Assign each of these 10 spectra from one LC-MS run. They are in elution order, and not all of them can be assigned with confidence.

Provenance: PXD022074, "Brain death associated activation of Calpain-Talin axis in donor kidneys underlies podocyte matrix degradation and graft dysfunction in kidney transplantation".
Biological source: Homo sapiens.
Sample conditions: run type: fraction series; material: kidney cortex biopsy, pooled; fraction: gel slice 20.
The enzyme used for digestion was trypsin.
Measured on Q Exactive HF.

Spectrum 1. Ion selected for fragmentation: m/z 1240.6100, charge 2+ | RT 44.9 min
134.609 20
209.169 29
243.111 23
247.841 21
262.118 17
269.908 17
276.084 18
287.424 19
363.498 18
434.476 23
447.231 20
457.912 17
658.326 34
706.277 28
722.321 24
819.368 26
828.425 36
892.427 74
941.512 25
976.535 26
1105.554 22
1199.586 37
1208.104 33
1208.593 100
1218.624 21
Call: NFSDNQLQEGKNVIGLQM[Oxidation]GTNR isolated at M+1 (highly likely, 90%)
Ion assignments:
892.427 y8
828.425 y8-CH4SO
658.326 y6-CH4SO
1208.104 parent-CH4SO^2
706.277 b6
819.368 b7
941.512 y9-CH4SO
722.321 y6
1218.624 y11
447.231 y4
262.118 b2

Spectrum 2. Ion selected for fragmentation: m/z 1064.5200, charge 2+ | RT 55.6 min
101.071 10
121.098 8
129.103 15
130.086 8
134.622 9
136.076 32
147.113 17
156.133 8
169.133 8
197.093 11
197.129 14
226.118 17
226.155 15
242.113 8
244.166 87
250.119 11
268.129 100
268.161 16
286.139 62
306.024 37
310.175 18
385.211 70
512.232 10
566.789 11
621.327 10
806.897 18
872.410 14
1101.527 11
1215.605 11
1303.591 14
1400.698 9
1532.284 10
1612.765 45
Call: [Acetyl]-ATAVMPDGQFKDISLSDYK (highly likely, 85%)
Ion assignments:
268.129 b3-H2O
385.211 b4
286.139 b3
1612.765 y14
136.076 Imm-Y
310.175 y2
806.897 y14^2
147.113 y1
129.103 y1-H2O
872.410 y15^2
1303.591 b12
1215.605 y10
197.093 b2-H2O
512.232 y4
101.071 Imm-Q
1400.698 y12
130.086 y1-NH3

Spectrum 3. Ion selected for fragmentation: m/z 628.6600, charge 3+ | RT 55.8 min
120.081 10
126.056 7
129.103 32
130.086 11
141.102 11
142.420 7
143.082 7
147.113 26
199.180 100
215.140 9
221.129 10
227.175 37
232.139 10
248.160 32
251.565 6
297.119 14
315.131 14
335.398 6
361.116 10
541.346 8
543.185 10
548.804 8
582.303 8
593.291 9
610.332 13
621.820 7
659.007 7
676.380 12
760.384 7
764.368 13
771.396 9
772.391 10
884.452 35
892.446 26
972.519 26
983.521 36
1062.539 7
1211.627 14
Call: ILEANMDIVYKDMVTK isolated at M+1 (almost certain, 98%)
Ion assignments:
199.180 a2
227.175 b2
983.521 y8
884.452 y7
129.103 y1-H2O
248.160 y2
147.113 y1
1211.627 y10
315.131 int EAN
297.119 int EAN-H2O
764.368 y13^2
130.086 y1-NH3
361.116 int NMD
593.291 y5
548.804 y9^2

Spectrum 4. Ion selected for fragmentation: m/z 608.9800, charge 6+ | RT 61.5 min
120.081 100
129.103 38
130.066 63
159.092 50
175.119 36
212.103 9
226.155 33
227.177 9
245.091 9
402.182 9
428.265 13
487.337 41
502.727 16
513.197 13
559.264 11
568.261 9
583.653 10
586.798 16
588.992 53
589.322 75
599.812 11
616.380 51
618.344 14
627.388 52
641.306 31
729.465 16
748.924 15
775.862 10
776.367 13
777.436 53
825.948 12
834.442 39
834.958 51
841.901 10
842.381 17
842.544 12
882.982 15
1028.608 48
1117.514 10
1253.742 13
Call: FNGGGHINHSIFWTN[Deamidated]LSPNGGGEPKGELLEAIKR isolated at M+1 (less likely, 35%); else FN[Deamidated]GGGHINHSIFWTNLSPNGGGEPKGELLEAIKR isolated at M+1 (less likely, 35%); else FNGGGHIN[Deamidated]HSIFWTNLSPNGGGEPKGELLEAIKR isolated at M+1 (less likely, 10%); else FNGGGHINHSIFWTNLSPNGGGEPKGELLEAIKR isolated at M+2 (less likely, 5%)
Ion assignments for the first candidate:
120.081 Imm-F
589.322 y17^3+i
588.992 y17^3
777.436 y15^2
627.388 y11^2
616.380 y5
159.092 Imm-W
1028.608 y9
487.337 y4
834.442 y16^2
175.119 y1
226.155 int PK
641.306 b12^2
842.381 b15^2
502.727 b10-NH3^2
729.465 y6
748.924 y14^2
882.982 y17^2
776.367 b14-NH3^2
1253.742 y11
825.948 y16-NH3^2
842.544 y7
559.264 b11-NH3^2
775.862 b14-H2O^2
1117.514 b11-NH3
227.177 int LL
245.091 b2-NH3
212.103 int PN

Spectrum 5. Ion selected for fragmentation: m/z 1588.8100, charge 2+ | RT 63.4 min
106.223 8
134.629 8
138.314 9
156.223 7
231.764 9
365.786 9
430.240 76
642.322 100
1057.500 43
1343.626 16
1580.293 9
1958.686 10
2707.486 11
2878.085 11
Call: NRPTSISWDGLDSGKLYTLVLTDPDAPSR isolated at M+2 (less likely, 35%); else N[Deamidated]RPTSISWDGLDSGKLYTLVLTDPDAPSR isolated at M+1 (less likely, 25%)
Ion assignments for the first candidate:
642.322 y6
430.240 y4
1057.500 b9

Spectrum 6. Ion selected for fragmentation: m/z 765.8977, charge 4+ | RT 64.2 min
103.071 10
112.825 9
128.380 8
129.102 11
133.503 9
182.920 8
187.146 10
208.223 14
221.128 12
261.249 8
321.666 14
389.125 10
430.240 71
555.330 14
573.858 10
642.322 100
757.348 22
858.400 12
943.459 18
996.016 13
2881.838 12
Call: RPTSISWDGLDSGKLYTLVLTDPDAPSR (highly likely, 90%)
Ion assignments:
642.322 y6
430.240 y4
757.348 y7
943.459 b8
555.330 b5
321.666 y6^2
996.016 b18^2
858.400 y8

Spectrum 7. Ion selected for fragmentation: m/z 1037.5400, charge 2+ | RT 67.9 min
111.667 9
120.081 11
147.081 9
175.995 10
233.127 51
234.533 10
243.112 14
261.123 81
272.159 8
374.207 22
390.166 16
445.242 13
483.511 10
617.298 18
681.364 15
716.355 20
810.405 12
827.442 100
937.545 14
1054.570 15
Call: [Acetyl]-AFLASPEYVNLPINGNGKQ (about even, 40%)
Ion assignments:
827.442 y8
261.123 b2
233.127 a2
374.207 b3
617.298 y6
390.166 int PEY
1054.570 y10
243.112 b2-H2O
445.242 b4
810.405 y8-NH3
120.081 Imm-F
272.159 int LAS

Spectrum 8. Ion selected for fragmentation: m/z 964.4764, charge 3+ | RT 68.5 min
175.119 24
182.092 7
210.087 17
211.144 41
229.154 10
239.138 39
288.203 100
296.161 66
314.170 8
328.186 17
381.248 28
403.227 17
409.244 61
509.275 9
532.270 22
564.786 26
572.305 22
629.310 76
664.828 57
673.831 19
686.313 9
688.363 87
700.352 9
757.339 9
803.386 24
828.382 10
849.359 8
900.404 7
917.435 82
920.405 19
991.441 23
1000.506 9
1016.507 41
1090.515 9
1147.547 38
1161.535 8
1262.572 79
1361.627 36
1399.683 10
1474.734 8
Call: [Acetyl]-TLGLYGKDQQEAALVDMVNDGVEDLR (highly likely, 85%)
Ion assignments:
288.203 y2
688.363 y6
917.435 y8
1262.572 y11
629.310 b11-H2O^2
296.161 b3-H2O
409.244 b4-H2O
664.828 b12-H2O^2
1016.507 y9
239.138 b2-H2O
1147.547 y10
1361.627 y12
564.786 b10-H2O^2
175.119 y1
803.386 y7
572.305 b5-H2O
532.270 y4
673.831 b12^2
403.227 y3
328.186 int LVD
1399.683 b13-H2O
229.154 a2
1000.506 b9-H2O
700.352 b13-H2O^2
314.170 b3
1474.734 y13
900.404 y8-NH3

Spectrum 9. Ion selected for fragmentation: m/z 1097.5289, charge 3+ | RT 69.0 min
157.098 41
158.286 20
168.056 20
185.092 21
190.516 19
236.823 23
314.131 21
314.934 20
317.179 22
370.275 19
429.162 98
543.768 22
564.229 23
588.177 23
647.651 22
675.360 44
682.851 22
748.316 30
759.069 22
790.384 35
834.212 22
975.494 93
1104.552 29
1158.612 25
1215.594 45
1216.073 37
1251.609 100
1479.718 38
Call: [Acetyl]-AAEDYGVIKTDMFQTVDLFEGKDMAAVQR (less likely, 35%)
Ion assignments:
1251.609 y11
429.162 b4
975.494 y9
1215.594 y21^2
675.360 y6
157.098 a2
1479.718 y13
790.384 y7
748.316 b7
1104.552 y10
682.851 y12^2
543.768 y10-H2O^2
185.092 b2
314.131 b3

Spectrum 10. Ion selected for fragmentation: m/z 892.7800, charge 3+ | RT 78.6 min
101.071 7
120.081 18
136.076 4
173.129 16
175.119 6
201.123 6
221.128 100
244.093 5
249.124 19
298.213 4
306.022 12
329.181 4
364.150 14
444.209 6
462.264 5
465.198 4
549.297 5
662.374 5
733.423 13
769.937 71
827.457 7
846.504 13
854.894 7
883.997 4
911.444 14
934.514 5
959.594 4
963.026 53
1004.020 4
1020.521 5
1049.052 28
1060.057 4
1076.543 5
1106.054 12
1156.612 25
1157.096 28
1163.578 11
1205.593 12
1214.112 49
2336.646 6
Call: TFDTNGDGTIDFREFIIALSVTSR isolated at M+1 (highly likely, 90%); else TFDTN[Deamidated]GDGTIDFREFIIALSVTSR (less likely, 5%)
Ion assignments for the first candidate:
221.128 a2
769.937 y13^2
963.026 y17^2
1214.112 y22^2
1049.052 y19^2
1157.096 b21^2
1156.612 y21^2
249.124 b2
120.081 Imm-F
173.129 int LS-CO
364.150 b3
846.504 y8
733.423 y7
1106.054 y20^2
1205.593 y22-NH3^2
827.457 y14^2
201.123 int LS
175.119 y1
934.514 y16^2
462.264 y4
549.297 y5
662.374 y6
465.198 b4
959.594 y9
298.213 int IIA
883.997 y15^2